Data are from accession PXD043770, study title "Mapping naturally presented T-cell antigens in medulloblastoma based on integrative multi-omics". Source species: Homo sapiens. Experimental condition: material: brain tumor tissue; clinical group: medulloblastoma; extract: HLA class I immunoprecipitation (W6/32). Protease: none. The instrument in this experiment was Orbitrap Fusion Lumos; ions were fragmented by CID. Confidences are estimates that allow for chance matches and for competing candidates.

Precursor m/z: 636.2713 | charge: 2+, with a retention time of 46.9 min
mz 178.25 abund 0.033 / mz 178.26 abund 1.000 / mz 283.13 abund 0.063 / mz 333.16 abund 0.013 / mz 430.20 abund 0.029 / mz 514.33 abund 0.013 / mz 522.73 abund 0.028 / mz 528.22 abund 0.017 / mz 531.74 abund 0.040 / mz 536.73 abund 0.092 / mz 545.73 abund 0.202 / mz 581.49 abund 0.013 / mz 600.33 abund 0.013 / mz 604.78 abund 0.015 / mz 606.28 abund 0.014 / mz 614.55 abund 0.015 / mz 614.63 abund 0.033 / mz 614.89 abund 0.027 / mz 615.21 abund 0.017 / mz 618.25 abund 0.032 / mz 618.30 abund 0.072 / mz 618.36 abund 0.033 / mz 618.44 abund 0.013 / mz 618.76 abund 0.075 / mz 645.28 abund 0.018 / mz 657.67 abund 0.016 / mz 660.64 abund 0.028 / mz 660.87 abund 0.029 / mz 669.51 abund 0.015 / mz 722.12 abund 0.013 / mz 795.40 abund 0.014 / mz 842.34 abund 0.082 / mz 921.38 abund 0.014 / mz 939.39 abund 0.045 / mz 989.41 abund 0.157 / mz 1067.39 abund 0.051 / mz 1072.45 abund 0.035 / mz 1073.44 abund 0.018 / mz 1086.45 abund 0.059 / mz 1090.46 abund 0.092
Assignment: NAFEHGGEFTY, 99%
Modifications: none
Chemical formula: C58H74N14O19
Explained intensity: 35%
Cleavages seen: 5 of 10
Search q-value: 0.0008
Source protein: Dual specificity protein phosphatase 7 (DUSP7, Q16829)
Taxon: Homo sapiens
Measured neutral mass: 1270.528 Da
Order not shown by the fragments: N1-A2, E4-E8
Peak assignments: 283.13: y2, 333.16: b3, 430.20: y3, 536.73: b10-H2O 2+, 545.73: b10 2+, 842.34: b8, 921.38: y8-H2O, 939.39: y8, 989.41: b9, 1072.45: b10-H2O, 1073.44: b10-NH3, 1086.45: y9, 1090.46: b10